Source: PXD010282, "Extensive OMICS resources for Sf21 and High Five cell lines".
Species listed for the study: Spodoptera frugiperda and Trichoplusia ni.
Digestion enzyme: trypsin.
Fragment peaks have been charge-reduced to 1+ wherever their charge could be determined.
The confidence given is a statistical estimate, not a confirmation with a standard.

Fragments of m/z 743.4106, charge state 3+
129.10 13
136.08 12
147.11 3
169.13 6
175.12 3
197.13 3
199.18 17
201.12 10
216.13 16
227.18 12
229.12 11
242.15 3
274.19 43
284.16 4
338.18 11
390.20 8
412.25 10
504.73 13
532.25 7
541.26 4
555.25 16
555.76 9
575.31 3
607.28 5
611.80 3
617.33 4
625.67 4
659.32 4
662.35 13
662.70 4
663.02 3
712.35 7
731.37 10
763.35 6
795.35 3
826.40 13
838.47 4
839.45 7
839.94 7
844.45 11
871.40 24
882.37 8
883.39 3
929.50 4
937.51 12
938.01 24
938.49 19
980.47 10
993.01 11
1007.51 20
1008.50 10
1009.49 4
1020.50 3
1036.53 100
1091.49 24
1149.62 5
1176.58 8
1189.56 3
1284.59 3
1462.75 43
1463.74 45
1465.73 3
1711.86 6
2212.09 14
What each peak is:
175.12	y_1 +R
274.19	y_2 +V
712.35	y_5 +HWD
826.40	y_6 +N
1036.53	y_8 +PL
1149.62	y_9 +I
1462.75	y_12 +PES
227.18	b_2 +LL
993.01	y_17-NH3++
199.18	a_2
284.16	PVS internal
412.25	PVSK internal
763.35	PLNHWD internal
1463.74	y_12 M+1
Top candidate: LLQPVSKPESIPLNHWDVR
Assignment confidence: 0.99
Modified residues: none | Error: -0.6 ppm | Matched intensity: 42% | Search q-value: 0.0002 | Source protein: MOXD1 homolog 1-like (LOC113499082, A0A7E5W3P6) | Species: Trichoplusia ni